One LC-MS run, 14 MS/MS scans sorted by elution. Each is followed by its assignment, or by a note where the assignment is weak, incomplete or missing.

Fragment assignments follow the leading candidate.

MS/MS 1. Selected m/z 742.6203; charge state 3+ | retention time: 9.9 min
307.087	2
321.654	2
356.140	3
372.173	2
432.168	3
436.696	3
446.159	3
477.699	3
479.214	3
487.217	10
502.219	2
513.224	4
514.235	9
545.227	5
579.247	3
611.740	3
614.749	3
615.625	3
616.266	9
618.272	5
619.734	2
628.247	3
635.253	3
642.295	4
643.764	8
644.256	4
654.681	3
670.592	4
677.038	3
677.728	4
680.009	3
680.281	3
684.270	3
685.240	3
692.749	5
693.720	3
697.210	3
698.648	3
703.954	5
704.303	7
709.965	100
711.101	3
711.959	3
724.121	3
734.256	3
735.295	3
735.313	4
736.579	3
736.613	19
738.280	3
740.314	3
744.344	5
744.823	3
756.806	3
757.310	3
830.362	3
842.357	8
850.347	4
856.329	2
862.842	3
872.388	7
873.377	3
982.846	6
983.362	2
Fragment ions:
y4: 514.235
y5: 642.295
y5++: 321.654
y6++: 372.173
y7: 872.388
y7++: 436.696
y8++: 487.217
y11++: 692.749
y16+++: 670.592
b4: 502.219
b5: 616.266
b7: 842.357
b16++: 982.846
y10-H3PO4++: 579.247
y11-H3PO4++: 643.764
y13-H3PO4++: 756.806
b8-NH3++: 477.699
prec-H3PO4+++: 709.965
prec-H2O+++: 736.613
y13-H3PO4++ iso1: 757.310
Interpretation: SERENPEES[Phospho]DTETQDHSR
Certainty: 98%

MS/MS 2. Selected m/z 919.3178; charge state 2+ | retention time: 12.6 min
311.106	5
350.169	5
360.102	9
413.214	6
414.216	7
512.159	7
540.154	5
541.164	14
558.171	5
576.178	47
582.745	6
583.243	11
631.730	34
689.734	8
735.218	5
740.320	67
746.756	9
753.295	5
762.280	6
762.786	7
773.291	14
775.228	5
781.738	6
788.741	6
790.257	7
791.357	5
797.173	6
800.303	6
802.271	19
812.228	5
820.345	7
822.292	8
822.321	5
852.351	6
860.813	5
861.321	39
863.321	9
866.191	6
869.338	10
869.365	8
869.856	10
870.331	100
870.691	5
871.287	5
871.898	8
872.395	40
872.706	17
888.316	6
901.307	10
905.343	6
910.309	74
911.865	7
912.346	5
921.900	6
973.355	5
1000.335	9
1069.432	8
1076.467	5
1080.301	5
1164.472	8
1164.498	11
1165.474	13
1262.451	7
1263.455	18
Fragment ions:
y3: 413.214
y6: 740.320
y7: 869.365
y10: 1262.451
y10++: 631.730
y12++: 746.756
b5: 576.178
b7: 802.271
b13++: 781.738
y10-H3PO4: 1164.472
y10-H3PO4++: 582.745
y13-H3PO4++: 762.280
b5-H2O: 558.171
b8-H3PO4: 871.287
b9-H3PO4: 1000.335
b9-H2O: 1080.301
prec-H3PO4++: 870.331
prec-H2O++: 910.309
int. EDD: 360.102
int. PES[Phospho]EPD: 735.218
y13-H3PO4++ iso1: 762.786
Interpretation: ESEDDPES[Phospho]EPDDHEK
Certainty: 99%

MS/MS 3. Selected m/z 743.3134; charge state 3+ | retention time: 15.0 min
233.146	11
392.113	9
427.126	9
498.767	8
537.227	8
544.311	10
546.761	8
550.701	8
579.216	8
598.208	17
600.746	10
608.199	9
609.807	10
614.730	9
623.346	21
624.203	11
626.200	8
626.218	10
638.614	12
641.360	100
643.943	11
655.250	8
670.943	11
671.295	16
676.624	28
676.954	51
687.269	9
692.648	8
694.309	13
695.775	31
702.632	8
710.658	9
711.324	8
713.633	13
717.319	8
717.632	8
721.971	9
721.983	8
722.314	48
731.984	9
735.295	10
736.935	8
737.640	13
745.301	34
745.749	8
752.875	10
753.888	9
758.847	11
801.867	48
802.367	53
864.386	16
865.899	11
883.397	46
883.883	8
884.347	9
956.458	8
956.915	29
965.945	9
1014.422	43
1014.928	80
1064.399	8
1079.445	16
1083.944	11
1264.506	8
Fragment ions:
y5: 544.311
y6: 641.360
y10++: 546.761
y15++: 801.867
y16++: 883.397
y17++: 956.915
y18++: 1014.422
y18+++: 676.624
b5: 626.218
b11: 1264.506
y6-H2O: 623.346
y12-H3PO4++: 609.807
y15-H3PO4++: 752.875
b5-H2O: 608.199
b14-H3PO4++: 745.301
prec-H3PO4+++: 710.658
prec-CH4SO+++: 721.983
prec-NH3+++: 737.640
int. EDM[Oxidation]: 392.113
y18+++ iso1: 676.954
y15++ iso1: 802.367
y18++ iso1: 1014.928
Interpretation: AEDM[Oxidation]YSAQSHQAAT[Phospho]PPKDGK
Certainty: 85%
Runners-up: something else 15%

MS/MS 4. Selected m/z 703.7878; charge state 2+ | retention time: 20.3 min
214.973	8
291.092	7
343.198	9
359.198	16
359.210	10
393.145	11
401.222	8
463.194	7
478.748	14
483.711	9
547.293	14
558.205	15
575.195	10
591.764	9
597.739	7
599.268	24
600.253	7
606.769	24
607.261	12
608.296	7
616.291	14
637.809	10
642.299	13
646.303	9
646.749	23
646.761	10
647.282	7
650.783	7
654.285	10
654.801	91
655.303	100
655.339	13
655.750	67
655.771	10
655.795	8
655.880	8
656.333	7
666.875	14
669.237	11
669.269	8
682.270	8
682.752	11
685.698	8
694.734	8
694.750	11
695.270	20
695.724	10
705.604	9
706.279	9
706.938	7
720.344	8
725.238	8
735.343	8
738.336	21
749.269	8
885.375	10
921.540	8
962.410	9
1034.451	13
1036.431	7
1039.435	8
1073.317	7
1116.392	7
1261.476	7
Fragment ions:
y6: 738.336
b5: 669.237
y6-H2O: 720.344
b9-H3PO4: 1034.451
b9-NH3++: 558.205
prec-H3PO4++: 654.801
prec-NH3++: 695.270
prec-H3PO4++ iso1: 655.303
Interpretation: RMS[Phospho]VDYNGEQK
Certainty: 60%
Runners-up: something else 40%

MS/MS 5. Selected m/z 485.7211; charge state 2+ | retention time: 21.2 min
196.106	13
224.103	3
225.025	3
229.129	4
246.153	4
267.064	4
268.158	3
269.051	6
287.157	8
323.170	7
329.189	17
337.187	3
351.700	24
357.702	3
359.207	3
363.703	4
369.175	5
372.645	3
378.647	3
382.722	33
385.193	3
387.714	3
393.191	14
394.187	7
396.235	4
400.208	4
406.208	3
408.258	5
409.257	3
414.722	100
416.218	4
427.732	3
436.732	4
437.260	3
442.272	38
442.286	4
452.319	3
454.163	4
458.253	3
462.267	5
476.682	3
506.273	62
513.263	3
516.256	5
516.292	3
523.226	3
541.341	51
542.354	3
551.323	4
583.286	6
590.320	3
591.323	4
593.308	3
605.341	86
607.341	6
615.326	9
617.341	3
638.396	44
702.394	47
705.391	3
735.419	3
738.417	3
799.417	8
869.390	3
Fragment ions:
y2: 246.153
y3: 393.191
y4: 506.273
y5: 605.341
y6: 702.394
y6++: 351.700
y7: 869.390
b2: 269.051
y2-NH3: 229.129
y3-CH4SO: 329.189
y4-CH4SO: 442.272
y5-CH4SO: 541.341
y6-CH4SO: 638.396
prec-H3PO4++: 436.732
Interpretation: TS[Phospho]PVIM[Oxidation]AR
Certainty: 95%
Runners-up: T[Phospho]SPVIM[Oxidation]AR 5%

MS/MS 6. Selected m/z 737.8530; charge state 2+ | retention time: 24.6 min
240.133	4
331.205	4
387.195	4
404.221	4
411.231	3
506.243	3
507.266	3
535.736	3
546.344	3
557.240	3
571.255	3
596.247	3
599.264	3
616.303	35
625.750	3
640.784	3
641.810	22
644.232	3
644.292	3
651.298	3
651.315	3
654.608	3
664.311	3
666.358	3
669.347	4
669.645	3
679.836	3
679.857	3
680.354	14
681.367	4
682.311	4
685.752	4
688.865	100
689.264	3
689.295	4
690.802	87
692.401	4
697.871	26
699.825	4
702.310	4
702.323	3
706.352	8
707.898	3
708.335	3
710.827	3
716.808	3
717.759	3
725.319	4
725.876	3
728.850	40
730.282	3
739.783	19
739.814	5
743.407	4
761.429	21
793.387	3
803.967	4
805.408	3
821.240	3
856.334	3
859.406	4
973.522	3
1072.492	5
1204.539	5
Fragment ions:
y3: 404.221
y5: 616.303
b6: 692.401
b7: 859.406
y3-NH3: 387.195
y10-NH3: 1204.539
y11-NH3++: 651.298
b5-NH3: 546.344
b7-H3PO4: 761.429
b9-H3PO4: 973.522
prec-H3PO4++: 688.865
prec-H2O++: 728.850
Interpretation: RPLPVES[Phospho]PDTQR
Certainty: 90%

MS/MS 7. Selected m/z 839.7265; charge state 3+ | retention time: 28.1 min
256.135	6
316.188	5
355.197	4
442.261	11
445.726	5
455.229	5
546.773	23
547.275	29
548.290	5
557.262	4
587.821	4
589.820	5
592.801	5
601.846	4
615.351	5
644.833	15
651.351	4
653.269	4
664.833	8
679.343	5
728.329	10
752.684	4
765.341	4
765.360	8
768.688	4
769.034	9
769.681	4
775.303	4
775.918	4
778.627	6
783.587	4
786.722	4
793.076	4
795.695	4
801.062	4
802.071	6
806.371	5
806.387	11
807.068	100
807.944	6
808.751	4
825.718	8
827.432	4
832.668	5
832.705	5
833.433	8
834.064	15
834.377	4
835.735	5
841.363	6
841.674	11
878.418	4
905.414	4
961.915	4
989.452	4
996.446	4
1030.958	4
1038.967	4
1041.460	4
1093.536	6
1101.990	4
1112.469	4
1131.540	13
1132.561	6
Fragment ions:
y4: 442.261
y10++: 546.773
y12++: 644.833
y13++: 728.329
b3: 316.188
b7: 765.360
y8-H2O++: 445.726
y13-H3PO4++: 679.343
b4-H2O: 355.197
b11-H3PO4: 1131.540
prec-H3PO4+++: 807.068
prec-NH3+++: 834.064
y10++ iso1: 547.275
Interpretation: TLTGPKS[Phospho]PTVS[Phospho]PVPSHNQSPPTK
Certainty: 80%
Runners-up: something else 20%

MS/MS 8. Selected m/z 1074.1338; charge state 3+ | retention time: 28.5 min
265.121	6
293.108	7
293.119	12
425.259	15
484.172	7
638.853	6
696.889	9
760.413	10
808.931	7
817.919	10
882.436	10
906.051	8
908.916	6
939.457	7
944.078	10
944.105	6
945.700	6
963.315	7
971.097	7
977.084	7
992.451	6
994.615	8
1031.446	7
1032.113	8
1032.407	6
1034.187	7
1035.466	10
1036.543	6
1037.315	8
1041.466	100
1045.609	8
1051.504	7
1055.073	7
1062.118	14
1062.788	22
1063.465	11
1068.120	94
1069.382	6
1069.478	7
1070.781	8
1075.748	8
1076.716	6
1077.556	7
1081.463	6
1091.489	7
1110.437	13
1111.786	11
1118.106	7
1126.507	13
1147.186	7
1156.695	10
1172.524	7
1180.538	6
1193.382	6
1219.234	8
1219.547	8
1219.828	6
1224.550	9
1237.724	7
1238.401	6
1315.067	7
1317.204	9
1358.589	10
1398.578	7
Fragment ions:
y3: 425.259
y10++: 638.853
y15++: 939.457
y17++: 1051.504
y19++: 1180.538
b2: 293.108
b23++: 1398.578
a2: 265.121
prec-H3PO4+++: 1041.466
prec-H2O+++: 1068.120
Interpretation: EYVNS[Phospho]TSEESHDEDEIRPVQQQDLHR
Certainty: 25%
Runners-up: EYVNSTS[Phospho]EESHDEDEIRPVQQQDLHR 15%; EY[Phospho]VNSTSEESHDEDEIRPVQQQDLHR 10%; EYVNST[Phospho]SEESHDEDEIRPVQQQDLHR 5%; something else 45%

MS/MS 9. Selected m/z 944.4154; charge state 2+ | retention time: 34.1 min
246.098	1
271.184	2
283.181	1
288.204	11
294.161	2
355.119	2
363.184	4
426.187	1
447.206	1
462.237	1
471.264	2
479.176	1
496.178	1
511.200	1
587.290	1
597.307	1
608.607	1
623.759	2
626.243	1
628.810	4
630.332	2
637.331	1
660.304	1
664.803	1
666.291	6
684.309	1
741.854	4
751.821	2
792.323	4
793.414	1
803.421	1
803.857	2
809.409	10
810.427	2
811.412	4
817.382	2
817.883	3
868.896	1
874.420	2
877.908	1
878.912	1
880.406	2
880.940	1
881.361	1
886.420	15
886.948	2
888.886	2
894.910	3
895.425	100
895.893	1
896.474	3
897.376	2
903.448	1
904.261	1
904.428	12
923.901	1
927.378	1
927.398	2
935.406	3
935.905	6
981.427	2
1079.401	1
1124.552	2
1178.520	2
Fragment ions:
y2: 288.204
y5: 637.331
y7: 809.409
y10: 1124.552
b2: 294.161
b9: 1079.401
b11++: 626.243
y15-H3PO4++: 817.382
b3-H3PO4: 363.184
b6-H3PO4: 666.291
b9-H3PO4: 981.427
b14-H3PO4++: 751.821
prec-H3PO4++: 895.425
prec-H2O++: 935.406
prec-NH3++: 935.905
y15-H3PO4++ iso1: 817.883
Interpretation: RHS[Phospho]TSDLSDATFSDIR
Certainty: 65%
Runners-up: RHSTS[Phospho]DLSDATFSDIR 20%; RHST[Phospho]SDLSDATFSDIR 5%

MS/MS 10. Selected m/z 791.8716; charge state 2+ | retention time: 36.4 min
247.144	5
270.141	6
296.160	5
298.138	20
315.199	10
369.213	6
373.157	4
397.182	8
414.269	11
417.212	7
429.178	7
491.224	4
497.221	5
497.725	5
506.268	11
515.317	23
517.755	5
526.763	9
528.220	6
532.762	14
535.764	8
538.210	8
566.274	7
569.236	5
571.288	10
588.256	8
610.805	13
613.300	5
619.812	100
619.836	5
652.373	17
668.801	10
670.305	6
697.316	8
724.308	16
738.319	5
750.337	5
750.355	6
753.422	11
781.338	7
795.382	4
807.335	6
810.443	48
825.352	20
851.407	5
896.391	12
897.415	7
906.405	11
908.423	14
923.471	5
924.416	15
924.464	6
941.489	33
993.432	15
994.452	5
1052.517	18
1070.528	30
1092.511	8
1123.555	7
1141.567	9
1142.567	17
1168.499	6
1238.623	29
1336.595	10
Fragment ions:
y5: 613.300
y6: 750.355
y7: 851.407
y8: 908.423
y10: 1168.499
y12: 1336.595
y12++: 668.801
b2: 247.144
y3-H3PO4: 315.199
y4-H3PO4: 414.269
y5-H3PO4: 515.317
y6-H3PO4: 652.373
y7-H3PO4: 753.422
y8-H3PO4: 810.443
y9-H3PO4: 941.489
y10-H3PO4: 1070.528
y10-H3PO4++: 535.764
y11-H3PO4: 1141.567
y11-H3PO4++: 571.288
y12-H3PO4: 1238.623
y12-H3PO4++: 619.812
int. PAE: 298.138
int. GTHT: 397.182
int. PAEM: 429.178
Interpretation: FVPAEMGTHTVS[Phospho]VK
Certainty: 95%
Runners-up: FVPAEMGTHT[Phospho]VSVK 5%

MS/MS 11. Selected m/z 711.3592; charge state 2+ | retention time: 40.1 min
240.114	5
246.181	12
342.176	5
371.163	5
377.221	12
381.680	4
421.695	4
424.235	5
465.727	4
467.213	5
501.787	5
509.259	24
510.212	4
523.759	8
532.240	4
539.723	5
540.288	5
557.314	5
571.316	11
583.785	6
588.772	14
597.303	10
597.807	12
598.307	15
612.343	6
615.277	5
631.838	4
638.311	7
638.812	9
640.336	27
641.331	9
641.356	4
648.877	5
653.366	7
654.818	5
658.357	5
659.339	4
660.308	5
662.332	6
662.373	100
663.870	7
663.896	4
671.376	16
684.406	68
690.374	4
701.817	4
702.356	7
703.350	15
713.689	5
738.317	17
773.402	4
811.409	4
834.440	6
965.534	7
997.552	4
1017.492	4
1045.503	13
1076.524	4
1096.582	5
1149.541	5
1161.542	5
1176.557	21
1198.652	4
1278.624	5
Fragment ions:
y2: 246.181
y3: 377.221
y6: 684.406
y10++: 597.303
y11++: 654.818
b5: 571.316
b6: 738.317
b9: 1045.503
b10: 1176.557
b10++: 588.772
b11++: 638.311
y9-H2O: 1076.524
b6-H3PO4: 640.336
b8-H3PO4: 834.440
prec-H3PO4++: 662.373
prec-H2O++: 702.356
y10++ iso1: 597.807
y10++ iso2: 598.307
b11++ iso1: 638.812
Interpretation: LDVSRS[Phospho]PPLMVK
Certainty: 98%

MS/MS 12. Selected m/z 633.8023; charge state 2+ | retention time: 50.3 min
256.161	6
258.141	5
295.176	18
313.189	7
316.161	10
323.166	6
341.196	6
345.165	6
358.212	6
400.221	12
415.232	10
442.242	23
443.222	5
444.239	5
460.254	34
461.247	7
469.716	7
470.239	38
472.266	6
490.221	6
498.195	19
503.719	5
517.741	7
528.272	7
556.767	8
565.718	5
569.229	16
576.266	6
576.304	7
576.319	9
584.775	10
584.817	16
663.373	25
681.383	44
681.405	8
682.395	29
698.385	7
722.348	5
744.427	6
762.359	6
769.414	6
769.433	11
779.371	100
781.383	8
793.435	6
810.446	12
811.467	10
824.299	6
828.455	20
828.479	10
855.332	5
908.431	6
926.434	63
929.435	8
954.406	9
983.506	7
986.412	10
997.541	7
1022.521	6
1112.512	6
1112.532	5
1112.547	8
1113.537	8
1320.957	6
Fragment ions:
y4: 498.195
y5: 569.229
y7: 779.371
y8: 926.434
y10: 1112.532
y10++: 556.767
b7: 698.385
b8: 769.433
y4-H3PO4: 400.221
y7-H3PO4: 681.383
y7-H3PO4++: 341.196
y8-H3PO4: 828.455
y8-H2O: 908.431
b4-H2O: 323.166
b5-H2O: 470.239
b11-H3PO4: 1022.521
prec-H3PO4++: 584.817
int. FPL: 358.212
Interpretation: GPSVFPLAPS[Phospho]SK
Certainty: 50%
Runners-up: GPSVFPLAPSS[Phospho]K 50%

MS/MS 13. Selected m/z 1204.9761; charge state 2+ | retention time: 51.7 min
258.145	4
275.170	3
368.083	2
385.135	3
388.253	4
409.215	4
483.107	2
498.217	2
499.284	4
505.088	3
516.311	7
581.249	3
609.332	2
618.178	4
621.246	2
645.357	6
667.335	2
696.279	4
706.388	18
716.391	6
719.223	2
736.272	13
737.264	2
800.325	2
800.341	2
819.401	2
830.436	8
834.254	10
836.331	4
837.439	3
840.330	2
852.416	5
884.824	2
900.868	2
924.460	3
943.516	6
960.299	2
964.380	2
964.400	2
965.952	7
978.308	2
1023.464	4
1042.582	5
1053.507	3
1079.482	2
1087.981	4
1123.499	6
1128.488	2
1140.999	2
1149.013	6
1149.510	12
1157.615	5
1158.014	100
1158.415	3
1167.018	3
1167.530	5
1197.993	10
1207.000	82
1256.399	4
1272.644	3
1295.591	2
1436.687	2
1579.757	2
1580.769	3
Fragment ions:
y3: 409.215
y5: 609.332
y6: 706.388
y7: 837.439
y8: 924.460
y9: 1053.507
y11: 1295.591
Interpretation: LMDDNDS[Phospho]ENNQESMPSLSFR
Certainty: 90%

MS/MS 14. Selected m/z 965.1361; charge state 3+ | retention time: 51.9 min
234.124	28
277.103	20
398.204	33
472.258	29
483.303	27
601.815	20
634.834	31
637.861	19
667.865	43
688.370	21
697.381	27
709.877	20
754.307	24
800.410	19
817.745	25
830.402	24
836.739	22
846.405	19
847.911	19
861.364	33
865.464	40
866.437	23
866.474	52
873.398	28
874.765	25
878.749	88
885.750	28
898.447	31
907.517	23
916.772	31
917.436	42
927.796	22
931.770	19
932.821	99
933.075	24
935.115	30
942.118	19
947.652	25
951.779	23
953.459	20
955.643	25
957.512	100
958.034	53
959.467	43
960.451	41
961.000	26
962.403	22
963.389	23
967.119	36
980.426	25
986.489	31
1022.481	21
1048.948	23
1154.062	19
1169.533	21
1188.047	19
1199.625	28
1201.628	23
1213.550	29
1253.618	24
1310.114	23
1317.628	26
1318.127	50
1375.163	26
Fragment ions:
y12++: 667.865
y17++: 865.464
y19++: 957.512
y24++: 1199.625
b9: 980.426
b4-H3PO4: 398.204
b9-H2O: 962.403
b9-NH3: 963.389
prec-NH3+++: 959.467
Interpretation: T[Phospho]VQSPNSSVPSPGLAGPVTMTSVHPPIR
Certainty: 30%
Runners-up: TVQS[Phospho]PNSSVPSPGLAGPVTMTSVHPPIR 25%; something else 45%

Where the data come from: Sample from Homo sapiens. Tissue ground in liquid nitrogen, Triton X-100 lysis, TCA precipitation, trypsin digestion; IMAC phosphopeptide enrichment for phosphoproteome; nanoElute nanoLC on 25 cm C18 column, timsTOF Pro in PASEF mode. Digestion enzyme: trypsin.